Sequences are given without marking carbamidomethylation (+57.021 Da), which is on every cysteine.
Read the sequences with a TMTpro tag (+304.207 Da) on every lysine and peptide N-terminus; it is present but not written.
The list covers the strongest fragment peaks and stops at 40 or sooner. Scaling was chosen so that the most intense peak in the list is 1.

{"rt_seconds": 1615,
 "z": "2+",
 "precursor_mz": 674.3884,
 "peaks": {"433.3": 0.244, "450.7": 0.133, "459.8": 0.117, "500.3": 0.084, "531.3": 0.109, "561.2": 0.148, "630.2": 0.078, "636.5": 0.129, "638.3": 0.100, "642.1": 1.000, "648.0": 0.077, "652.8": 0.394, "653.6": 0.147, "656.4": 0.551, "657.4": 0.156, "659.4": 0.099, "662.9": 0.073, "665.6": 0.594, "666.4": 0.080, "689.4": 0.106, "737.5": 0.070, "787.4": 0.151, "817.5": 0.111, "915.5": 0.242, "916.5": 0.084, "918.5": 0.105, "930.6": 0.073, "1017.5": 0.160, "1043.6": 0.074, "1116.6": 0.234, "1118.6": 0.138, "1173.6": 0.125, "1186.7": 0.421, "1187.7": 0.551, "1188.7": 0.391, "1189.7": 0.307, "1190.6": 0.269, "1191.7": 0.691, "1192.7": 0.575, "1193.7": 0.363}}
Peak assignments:
y5: 531.3
y6: 659.4
y7: 787.4
y8: 915.5
b1: 433.3
b2: 561.2
b3: 689.4
b4: 817.5
b5: 918.5
b6: 1017.5
b7: 1116.6
b8: 1173.6
precursor-H2O²⁺: 665.6
precursor-NH3²⁺: 666.4
y8 iso1: 916.5
Possible identities:
* QQQQTVVGR	near certain
PTMs: only the fixed ones | Error: +2.3 ppm | Explained intensity: 27% | Bonds covered: 8 of 8 | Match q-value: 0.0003 | From protein: Receptor (chemosensory) transporter protein 4 (Rtp4, A0ABK0KWB4) | Location: 46-54 | Order taken from the database: none

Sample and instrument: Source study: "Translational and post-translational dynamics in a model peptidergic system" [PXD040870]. Sample from Rattus norvegicus. The sample: strain: Sprague Dawley; material: supraoptic nucleus (neuronal cell bodies); group: treatments mixed within TMT plex: control and 48 h water deprivation; fraction: 12. For digestion, trypsin was used. Acquisition: CID on Orbitrap Fusion Lumos. Fragment masses are of low resolution, good to about 0.5 m/z.